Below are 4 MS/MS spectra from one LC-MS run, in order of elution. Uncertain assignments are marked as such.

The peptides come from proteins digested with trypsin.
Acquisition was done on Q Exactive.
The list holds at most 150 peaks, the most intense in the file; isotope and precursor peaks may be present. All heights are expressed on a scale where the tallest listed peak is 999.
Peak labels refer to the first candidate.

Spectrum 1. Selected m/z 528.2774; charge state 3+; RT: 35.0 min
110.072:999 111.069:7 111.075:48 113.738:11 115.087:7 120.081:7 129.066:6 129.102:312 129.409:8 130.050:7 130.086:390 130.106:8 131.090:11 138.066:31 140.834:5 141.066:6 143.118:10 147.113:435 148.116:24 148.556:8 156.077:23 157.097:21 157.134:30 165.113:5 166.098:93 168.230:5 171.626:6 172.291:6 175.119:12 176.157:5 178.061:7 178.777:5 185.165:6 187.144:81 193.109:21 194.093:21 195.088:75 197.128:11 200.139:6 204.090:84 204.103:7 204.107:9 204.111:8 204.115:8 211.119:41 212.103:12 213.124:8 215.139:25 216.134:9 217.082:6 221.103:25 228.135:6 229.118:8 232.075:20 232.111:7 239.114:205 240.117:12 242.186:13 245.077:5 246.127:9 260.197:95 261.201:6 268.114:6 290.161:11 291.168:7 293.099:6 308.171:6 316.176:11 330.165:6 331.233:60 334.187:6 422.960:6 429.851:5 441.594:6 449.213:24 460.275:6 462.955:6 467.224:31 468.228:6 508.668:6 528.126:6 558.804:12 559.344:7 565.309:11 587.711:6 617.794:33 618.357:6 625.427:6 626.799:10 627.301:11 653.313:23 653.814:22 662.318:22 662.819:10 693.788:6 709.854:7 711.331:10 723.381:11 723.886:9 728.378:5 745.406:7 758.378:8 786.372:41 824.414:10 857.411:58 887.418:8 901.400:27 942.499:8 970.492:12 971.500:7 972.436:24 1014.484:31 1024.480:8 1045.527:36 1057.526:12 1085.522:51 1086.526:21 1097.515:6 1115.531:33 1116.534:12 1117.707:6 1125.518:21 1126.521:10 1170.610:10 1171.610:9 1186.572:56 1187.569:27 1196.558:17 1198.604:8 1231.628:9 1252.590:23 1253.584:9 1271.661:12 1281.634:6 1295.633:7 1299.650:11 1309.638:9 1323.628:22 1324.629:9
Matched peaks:
ion	m/z
y1 +K	147.11
y2 +I	260.20
y3 +A	331.23
y4 +E	460.28
y5 +V	559.34
y7 +GE	745.41
y11^2+	558.80
y12 +D	1231.63
y14^2+ +TI	723.38
b2 +HT	239.11
b4 +ID	467.22
b10	1024.48
b12 +VE	1252.59
b12^2+	626.80
b13 +A	1323.63
b13^2+	662.32
y1-18	129.10
y1-17	130.09
y2-18	242.19
y7-17	728.38
b2-18	221.10
b3-18	334.19
b4-18	449.21
b12-18^2+	617.79
b13-18^2+	653.31
b14-18^2+	709.85
a2	211.12
a13	1295.63
TI-28 internal	187.14
TI-18 internal	197.13
TI internal	215.14
ID internal	229.12
TID internal	330.17
immonium H	110.07
immonium H isotope	111.08
y1-17 isotope	131.09
y1 isotope	148.12
b2 isotope	240.12
y2 isotope	261.20
b4 isotope	468.23
b12^2+ isotope	627.30
b13-18^2+ isotope	653.81
b13^2+ isotope	662.82
y14^2+ isotope	723.89
b12 isotope	1253.58
b13 isotope	1324.63
Peptide candidates:
* HTIDGGTRGEVEAIK (0.85)
Precursor error: -0.4 ppm

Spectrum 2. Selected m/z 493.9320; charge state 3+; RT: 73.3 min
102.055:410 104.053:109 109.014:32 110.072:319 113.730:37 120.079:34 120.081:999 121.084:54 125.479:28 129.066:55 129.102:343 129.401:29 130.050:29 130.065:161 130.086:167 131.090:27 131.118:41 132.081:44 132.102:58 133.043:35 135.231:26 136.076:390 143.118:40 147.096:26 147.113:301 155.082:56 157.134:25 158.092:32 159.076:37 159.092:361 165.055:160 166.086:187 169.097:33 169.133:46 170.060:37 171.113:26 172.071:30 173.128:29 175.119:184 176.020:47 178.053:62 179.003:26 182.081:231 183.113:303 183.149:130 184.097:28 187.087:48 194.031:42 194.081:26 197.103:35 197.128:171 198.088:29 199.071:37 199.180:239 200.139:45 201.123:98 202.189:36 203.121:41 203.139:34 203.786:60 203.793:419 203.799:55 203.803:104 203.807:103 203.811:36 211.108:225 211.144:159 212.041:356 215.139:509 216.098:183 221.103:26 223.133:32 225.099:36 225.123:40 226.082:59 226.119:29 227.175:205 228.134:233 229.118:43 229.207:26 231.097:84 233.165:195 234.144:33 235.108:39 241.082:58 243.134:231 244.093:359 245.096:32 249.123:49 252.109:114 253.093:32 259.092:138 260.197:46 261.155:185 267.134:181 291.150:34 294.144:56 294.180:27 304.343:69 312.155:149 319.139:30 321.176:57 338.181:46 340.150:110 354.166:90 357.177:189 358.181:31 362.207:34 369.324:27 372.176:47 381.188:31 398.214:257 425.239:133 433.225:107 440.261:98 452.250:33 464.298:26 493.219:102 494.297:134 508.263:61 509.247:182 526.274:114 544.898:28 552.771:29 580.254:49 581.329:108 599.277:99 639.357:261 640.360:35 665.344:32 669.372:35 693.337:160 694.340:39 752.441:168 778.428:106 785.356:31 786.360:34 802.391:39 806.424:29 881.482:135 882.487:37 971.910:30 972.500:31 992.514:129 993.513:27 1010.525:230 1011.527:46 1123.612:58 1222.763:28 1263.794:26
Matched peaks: no ion series assigned
Peptide candidates: no confident match

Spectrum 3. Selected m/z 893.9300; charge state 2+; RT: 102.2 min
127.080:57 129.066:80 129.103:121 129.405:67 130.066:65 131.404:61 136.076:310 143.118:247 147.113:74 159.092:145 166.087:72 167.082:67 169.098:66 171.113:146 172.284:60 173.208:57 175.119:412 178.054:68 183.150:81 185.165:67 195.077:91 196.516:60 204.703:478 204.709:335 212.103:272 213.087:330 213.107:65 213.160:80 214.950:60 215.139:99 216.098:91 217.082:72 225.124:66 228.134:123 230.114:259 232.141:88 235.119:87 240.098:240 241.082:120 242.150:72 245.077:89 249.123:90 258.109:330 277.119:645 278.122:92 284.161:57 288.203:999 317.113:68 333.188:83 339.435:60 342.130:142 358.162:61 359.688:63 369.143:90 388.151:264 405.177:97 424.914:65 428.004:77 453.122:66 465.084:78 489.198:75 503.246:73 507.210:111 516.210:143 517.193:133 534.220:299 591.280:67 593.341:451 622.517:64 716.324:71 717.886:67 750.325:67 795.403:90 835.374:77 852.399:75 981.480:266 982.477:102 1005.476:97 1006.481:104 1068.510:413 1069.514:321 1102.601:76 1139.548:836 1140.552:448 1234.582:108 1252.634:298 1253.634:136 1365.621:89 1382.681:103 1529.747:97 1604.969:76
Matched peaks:
ion	m/z
y1 +R	175.12
y2 +G	232.14
y3 +T	333.19
y5 +IF	593.34
y7 +SD	795.40
y8 +W	981.48
y9 +S	1068.51
y10 +A	1139.55
y11 +I	1252.63
b2 +QE	258.11
b3 +F	405.18
b4 +E	534.22
b2-18	240.10
b2-17	241.08
b3-17	388.15
b4-18	516.21
b4-17	517.19
a2	230.11
immonium W	159.09
y8 isotope	982.48
y9 isotope	1069.51
y10 isotope	1140.55
y11 isotope	1253.63
Peptide candidates:
* QEFEIASWSDIFTGR via the M+1 peak (0.99)

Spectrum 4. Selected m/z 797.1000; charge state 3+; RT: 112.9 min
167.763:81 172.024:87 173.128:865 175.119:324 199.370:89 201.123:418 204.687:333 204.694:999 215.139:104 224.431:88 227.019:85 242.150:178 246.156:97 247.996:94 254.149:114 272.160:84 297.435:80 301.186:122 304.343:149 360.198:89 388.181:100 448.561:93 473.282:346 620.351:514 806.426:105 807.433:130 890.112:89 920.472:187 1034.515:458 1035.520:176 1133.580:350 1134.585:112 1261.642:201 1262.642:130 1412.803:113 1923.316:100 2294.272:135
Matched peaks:
ion	m/z
y1 +R	175.12
y2 +A	246.16
y3 +N	360.20
y4 +I	473.28
y5 +F	620.35
y6 +W	806.43
y7 +N	920.47
y8 +N	1034.52
y9 +V	1133.58
y10 +Q	1261.64
b2 +SL	201.12
b3 +A	272.16
b3-18	254.15
a2	173.13
LT internal	215.14
LQ internal	242.15
y6 isotope	807.43
y8 isotope	1035.52
y9 isotope	1134.59
y10 isotope	1262.64
Peptide candidates:
* SLAQETGLTILQVNNWFINAR via the M+1 peak (0.90)